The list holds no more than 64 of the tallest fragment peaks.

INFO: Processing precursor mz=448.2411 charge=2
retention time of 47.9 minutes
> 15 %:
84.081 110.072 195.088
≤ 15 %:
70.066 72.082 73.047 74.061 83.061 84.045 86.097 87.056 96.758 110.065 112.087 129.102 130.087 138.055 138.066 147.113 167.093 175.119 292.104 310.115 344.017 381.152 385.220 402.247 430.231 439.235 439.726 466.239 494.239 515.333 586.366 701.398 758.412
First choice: HGDALLNR
Estimated confidence: 0.99
Modified residues: none | Error: +0.5 ppm | Source protein: 26S proteasome non-ATPase regulatory subunit 6 (TRIADDRAFT_18564, B3RI98) | Location: 369-376 | Residues whose order the peaks leave open: L6-N7
Assignments:
m/z 175.119: y1
m/z 402.247: y3
m/z 515.333: y4
m/z 586.366: y5
m/z 701.398: y6
m/z 758.412: y7
m/z 195.088: b2
m/z 310.115: b3
m/z 381.152: b4
m/z 494.239: b5
m/z 385.220: y3-17
m/z 292.104: b3-18
m/z 167.093: a2
m/z 466.239: a5
m/z 439.235: prec-18^2
m/z 439.726: prec-17^2
m/z 86.097: imm L/I
m/z 87.056: imm N
m/z 110.072: imm H
m/z 112.087: imm R-17

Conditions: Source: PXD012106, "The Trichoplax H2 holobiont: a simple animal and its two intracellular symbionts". Species of origin: Trichoplax sp. H2. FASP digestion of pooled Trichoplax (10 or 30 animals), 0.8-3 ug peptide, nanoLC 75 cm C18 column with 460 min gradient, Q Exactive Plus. Experimental condition: material: whole animals. enzyme=trypsin. Ion dissociation was performed by HCD.